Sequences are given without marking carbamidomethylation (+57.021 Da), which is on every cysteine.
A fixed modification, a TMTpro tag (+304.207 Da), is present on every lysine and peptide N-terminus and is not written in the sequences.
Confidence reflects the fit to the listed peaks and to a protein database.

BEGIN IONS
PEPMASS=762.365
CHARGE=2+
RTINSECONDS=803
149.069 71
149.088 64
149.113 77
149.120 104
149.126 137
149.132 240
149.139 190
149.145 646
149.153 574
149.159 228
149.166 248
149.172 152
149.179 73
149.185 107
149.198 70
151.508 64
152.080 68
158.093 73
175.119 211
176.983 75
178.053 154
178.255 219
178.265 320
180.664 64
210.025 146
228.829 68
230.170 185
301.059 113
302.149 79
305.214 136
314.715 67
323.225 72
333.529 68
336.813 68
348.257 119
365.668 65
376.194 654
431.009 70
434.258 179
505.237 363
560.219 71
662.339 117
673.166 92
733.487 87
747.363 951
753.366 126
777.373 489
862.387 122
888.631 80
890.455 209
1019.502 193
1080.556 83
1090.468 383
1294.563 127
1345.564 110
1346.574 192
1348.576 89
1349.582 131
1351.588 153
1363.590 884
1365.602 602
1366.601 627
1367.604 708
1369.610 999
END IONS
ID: ENNDIEEGGSR
Confidence: 0.99
Alternative assignments: none close
Modifications: only the fixed ones
Explained intensity: 30%
Species: Mus musculus
Assigned peaks:
y1-NH3 158.093
y1 175.119
y3-NH3 302.149
whole tag 305.214
y7-NH3^2 365.668
y4 376.194
b1 434.258
y5 505.237
b3 662.339
y7 747.363
precursor-H2O^2 753.366
b4 777.373
y8 862.387
b5 890.455
b6 1019.502
y10 1090.468

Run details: The sample comes from Mus musculus. Conditions of this sample: material: heart. The protein sample was treated with trypsin for digestion. Measured on Orbitrap Fusion Lumos (HCD).